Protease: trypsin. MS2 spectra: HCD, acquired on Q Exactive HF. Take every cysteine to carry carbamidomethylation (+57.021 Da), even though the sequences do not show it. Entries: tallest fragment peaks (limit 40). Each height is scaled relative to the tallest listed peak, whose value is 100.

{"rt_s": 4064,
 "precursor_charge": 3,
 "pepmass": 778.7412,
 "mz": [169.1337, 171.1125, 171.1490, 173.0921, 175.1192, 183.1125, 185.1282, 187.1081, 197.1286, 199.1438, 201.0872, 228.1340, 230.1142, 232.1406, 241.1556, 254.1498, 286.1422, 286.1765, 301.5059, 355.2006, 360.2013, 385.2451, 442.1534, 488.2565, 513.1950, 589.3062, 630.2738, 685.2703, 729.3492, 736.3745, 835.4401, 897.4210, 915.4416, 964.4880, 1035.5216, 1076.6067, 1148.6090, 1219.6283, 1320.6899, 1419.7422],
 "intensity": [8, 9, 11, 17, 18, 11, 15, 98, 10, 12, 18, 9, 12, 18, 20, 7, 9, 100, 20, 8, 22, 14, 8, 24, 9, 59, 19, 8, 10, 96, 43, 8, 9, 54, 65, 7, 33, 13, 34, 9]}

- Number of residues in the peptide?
  23 amino acid residues.

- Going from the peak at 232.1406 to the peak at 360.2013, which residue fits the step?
  Difference 128.0607, in line with glutamine (Q) (residue mass 128.0586).

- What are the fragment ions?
  175.1192	y1+ +R
232.1406	y2+ +G
360.2013	y3+ +Q
488.2565	y4+ +Q
589.3062	y5+ +T
736.3745	y6+ +F
835.4401	y7+ +V
964.4880	y8+ +E
1035.5216	y9+ +A
1148.6090	y10+ +I
1320.6899	y12+ +TA
187.1081	b2+ +SV
286.1765	b3+ +V
385.2451	b4+ +V
915.4416	b10+
171.1125	int(AV)
171.1490	int(VV-CO)
173.0921	int(TA)
185.1282	int(AI)
199.1438	int(VV)
201.0872	int(AE)
230.1142	int(TQ)
286.1422	int(DAV)

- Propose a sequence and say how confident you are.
  SVVVSGAEDAVTAIAEVFTQQGR [99%]

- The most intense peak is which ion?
  m/z 286.1765 = b3+; the first 3 residues (SVV), charge 1+.

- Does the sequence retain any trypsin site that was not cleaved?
  No missed sites.

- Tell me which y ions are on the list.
  y1, y2, y3, y4, y5, y6, y7, y8, y9, y10 and y12.